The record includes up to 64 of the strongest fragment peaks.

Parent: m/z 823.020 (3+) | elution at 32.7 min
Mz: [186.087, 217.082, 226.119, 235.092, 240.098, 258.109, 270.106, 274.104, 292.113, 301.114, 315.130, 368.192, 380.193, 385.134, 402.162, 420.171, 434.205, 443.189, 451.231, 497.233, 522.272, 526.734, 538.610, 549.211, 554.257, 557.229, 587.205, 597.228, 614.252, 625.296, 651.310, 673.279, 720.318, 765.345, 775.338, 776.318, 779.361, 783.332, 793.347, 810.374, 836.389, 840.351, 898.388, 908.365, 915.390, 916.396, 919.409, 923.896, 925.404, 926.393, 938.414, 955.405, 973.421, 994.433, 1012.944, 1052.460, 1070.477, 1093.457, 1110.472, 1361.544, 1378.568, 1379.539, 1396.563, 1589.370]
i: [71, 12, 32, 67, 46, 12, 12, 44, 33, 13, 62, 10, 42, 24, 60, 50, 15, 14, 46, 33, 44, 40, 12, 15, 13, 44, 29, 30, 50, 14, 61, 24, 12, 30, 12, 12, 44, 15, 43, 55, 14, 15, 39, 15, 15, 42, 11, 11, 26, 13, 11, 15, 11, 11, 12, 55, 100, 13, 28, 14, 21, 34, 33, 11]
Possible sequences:
1. NAEQNGPVDGQGDNPGPQAAEQGTD selected as M+1 [probable]
Modified residues: none
Theoretical neutral mass: 2465.0327 Da
Share of listed intensity explained: 73%
Source protein: Heat shock 70 kDa protein 4 (HSPA4, P34932)
Residues: 799-823
Species: Homo sapiens
Observed mass: 2466.038 Da (M+1 peak)
Stretches of unproven order: N1-A2, P7-V8, G10-Q11, G12-N14, P17-A20, T24-D25
Peaks accounted for: b(2) (186.087) | y(2)-H2O (217.082) | internal PQ (226.119) | y(2) (235.092) | internal EQ-H2O (240.098) | internal EQ (258.109) | y(3)-H2O (274.104) | y(3) (292.113) | internal DGQ (301.114) | b(3) (315.130) | internal NGPV (368.192) | internal PGPQ (380.193) | y(4)-H2O (402.162) | y(4) (420.171) | b(4) (443.189) | internal PGPQA (451.231) | internal PVDGQ (497.233) | y(5) (549.211) | internal PVDGQG (554.257) | b(5) (557.229) | b(6)-NH3 (597.228) | b(6) (614.252) | internal PQAAEQ (625.296) | y(7)-H2O (673.279) | b(8)-NH3 (793.347) | b(8) (810.374) | y(9)-H2O (898.388) | b(9)-NH3 (908.365) | y(9) (916.396) | b(9) (925.404) | y(10)-H2O (955.405) | y(10) (973.421) | y(11)-H2O (1052.460) | y(11) (1070.477) | b(11)-NH3 (1093.457) | b(11) (1110.472) | b(14)-H2O (1378.568) | b(14)-NH3 (1379.539) | b(14) (1396.563)

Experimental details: Organism(s): Homo sapiens. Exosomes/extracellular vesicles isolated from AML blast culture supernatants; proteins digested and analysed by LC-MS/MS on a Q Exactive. The sample: material: exosomes (extracellular vesicles) from AML blasts; clinical group: acute myeloid leukemia; method: LC-MS/MS, Q Exactive. Fragmentation was carried out by HCD.